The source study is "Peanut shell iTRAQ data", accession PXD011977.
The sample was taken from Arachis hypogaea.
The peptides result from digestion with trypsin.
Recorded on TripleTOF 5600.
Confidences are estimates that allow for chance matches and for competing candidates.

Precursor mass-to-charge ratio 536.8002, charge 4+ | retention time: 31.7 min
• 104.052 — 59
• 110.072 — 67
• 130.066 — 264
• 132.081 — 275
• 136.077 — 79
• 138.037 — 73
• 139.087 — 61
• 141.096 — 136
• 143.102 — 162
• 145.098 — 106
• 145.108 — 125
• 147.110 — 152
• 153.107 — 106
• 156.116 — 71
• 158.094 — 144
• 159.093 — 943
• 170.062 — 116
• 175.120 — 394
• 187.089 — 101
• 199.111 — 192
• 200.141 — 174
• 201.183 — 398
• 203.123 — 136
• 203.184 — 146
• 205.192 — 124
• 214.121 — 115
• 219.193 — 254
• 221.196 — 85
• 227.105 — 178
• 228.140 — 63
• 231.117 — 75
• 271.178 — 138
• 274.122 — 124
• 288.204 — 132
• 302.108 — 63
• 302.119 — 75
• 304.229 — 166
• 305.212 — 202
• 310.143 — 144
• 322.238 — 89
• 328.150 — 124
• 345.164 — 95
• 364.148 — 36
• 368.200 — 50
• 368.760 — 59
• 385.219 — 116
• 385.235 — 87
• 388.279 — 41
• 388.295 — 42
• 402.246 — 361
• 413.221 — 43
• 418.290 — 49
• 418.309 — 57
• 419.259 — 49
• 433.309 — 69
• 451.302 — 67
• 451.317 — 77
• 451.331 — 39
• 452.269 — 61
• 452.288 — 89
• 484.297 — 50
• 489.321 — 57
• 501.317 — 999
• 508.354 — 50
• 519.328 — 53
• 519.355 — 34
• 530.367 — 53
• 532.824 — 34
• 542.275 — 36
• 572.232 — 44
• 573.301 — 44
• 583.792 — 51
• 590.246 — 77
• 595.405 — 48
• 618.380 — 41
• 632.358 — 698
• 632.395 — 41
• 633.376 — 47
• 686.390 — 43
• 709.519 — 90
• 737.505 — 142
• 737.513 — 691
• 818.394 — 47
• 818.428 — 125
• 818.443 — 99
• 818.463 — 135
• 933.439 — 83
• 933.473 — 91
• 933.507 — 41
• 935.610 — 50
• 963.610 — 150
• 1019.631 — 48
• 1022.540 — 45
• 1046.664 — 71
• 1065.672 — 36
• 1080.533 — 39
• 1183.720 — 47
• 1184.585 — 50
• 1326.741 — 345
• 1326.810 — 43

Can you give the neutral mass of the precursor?
That works out to 2143.172 Da: (m/z − 1.00728) × 4.

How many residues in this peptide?
Number of residues: 12.

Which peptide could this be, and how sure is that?
(+304.21)-K(+304.21)PETFDWMVNIR
Match confidence: 0.99
Could also be: -

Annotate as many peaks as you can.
{"104.05": "immonium M", "158.09": "y1-NH3", "159.09": "immonium W", "175.12": "y1", "203.12": "int MV-CO", "214.12": "int VN", "227.11": "int PE", "231.12": "int MV", "271.18": "y2-NH3", "288.20": "y2", "305.21": "whole tag", "310.14": "int PET-H2O", "328.15": "int PET", "364.15": "int TFD", "385.22": "y3-NH3", "402.25": "y3", "484.30": "y4-NH3", "501.32": "y4", "532.82": "b4^2+", "590.25": "int PETFD", "632.36": "y5", "709.52": "a1", "737.51": "b1", "818.43": "y6", "933.47": "y7", "935.61": "a3", "963.61": "b3", "1046.66": "b4-H2O", "1080.53": "y8", "1326.74": "b6"}

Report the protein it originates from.
Peptidase M20 dimerisation domain-containing protein (Ahy_B09g095086, A0A444XDA0), residues 76 to 87; the same sequence is also encoded elsewhere (other genes: 2).

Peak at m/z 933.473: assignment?
Ion y7 is the peak at m/z 933.473: the last 7 residues (DWMVNIR), charge 1+.

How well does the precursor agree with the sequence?
The calculated value is m/z 536.8000, and the resulting error is +0.3 ppm.

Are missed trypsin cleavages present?
No site was missed.